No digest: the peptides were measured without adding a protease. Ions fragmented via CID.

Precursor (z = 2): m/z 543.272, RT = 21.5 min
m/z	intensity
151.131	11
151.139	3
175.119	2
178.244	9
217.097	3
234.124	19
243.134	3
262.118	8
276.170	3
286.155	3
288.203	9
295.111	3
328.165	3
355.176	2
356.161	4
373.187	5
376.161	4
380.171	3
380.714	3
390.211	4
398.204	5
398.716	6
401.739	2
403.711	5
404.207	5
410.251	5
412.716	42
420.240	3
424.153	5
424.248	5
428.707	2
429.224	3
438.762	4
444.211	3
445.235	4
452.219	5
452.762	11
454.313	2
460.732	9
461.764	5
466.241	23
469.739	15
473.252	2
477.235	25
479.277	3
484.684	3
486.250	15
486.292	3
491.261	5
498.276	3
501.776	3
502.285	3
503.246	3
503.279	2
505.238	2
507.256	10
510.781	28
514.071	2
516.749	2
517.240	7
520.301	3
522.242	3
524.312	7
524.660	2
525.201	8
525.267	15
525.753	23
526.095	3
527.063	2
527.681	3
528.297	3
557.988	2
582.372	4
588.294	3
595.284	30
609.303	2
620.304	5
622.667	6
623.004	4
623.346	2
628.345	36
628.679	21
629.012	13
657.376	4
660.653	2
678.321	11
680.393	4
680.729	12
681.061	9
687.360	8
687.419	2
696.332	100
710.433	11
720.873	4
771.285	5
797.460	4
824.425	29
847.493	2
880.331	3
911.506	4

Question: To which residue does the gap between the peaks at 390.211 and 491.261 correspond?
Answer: gap=101.050; residue=threonine (T); residue mass=101.048

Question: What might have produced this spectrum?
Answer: NFKTEGSRF, probability 99%

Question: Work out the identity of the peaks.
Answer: 466.241 y4, 595.284 y5, 696.332 y6, 824.425 y7, 412.716 y7^2, 486.250 y8^2, 262.118 b2, 390.211 b3, 491.261 b4, 620.304 b5, 460.732 b8^2, 678.321 y6-H2O, 403.711 y7-H2O^2, 404.207 y7-NH3^2, 373.187 b3-NH3, 473.252 b4-H2O, 452.219 b8-NH3^2, 234.124 a2

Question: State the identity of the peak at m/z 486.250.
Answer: The ion observed at m/z 486.250 is y8^2. It represents the last 8 residues (FKTEGSRF), charge 2+.

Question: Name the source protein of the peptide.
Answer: GTPase IMAP family member 8 (GIMAP8, Q8ND71), residues 203 to 211.

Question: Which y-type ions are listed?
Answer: y4, y5, y6, y7 and y8.